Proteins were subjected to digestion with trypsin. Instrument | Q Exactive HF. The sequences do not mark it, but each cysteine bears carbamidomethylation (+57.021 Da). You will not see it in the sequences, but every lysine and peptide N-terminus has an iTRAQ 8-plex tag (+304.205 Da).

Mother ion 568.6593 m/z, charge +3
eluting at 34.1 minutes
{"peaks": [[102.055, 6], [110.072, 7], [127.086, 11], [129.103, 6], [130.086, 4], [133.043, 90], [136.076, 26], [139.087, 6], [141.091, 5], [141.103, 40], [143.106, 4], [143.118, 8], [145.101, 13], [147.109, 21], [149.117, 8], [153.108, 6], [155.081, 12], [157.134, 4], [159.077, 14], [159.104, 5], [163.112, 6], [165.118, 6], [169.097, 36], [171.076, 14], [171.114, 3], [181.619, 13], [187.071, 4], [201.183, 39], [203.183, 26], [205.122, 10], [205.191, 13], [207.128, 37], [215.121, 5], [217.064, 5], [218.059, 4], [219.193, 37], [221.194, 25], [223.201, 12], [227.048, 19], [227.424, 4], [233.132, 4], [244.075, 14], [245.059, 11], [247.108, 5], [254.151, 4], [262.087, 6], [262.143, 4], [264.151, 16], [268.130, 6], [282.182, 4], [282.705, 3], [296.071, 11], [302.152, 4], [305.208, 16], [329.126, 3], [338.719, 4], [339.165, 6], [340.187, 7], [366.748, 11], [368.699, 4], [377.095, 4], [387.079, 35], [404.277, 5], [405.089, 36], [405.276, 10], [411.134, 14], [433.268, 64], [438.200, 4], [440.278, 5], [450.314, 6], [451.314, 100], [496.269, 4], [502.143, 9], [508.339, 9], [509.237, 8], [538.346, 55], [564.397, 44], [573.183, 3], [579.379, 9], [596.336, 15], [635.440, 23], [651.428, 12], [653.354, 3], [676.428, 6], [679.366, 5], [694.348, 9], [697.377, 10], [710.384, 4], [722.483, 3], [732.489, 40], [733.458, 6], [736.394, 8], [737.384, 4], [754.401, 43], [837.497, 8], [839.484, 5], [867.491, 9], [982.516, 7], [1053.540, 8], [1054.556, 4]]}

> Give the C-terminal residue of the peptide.
K = lysine.

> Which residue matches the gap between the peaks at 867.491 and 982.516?
The gap equals 115.025 and corresponds to asparagine (N) with deamidation, which has a residue mass of 115.027.

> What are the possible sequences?
QYTGIN(+0.98)AISK, probability 0.99

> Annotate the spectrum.
451.314 -> y1+ +K, 538.346 -> y2+ +S, 651.428 -> y3+ +I, 722.483 -> y4+ +A, 837.497 -> y5+ +N(+0.98), 433.268 -> b1+ +Q, 596.336 -> b2+ +Y, 697.377 -> b3+ +T, 754.401 -> b4+ +G, 867.491 -> b5+ +I, 982.516 -> b6+ +N(+0.98), 1053.540 -> b7+ +A, 679.366 -> b3-H2O+, 736.394 -> b4-H2O+, 737.384 -> b4-NH3+, 405.276 -> a1+, 839.484 -> a5+, 136.076 -> imm(Y), 305.208 -> cleaved tag

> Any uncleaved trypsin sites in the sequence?
None.

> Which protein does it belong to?
Actin-related protein 3 (ACTR3, A0A8C2N4R0), residues 289 to 298 (not unique: other genes encoding it, 1).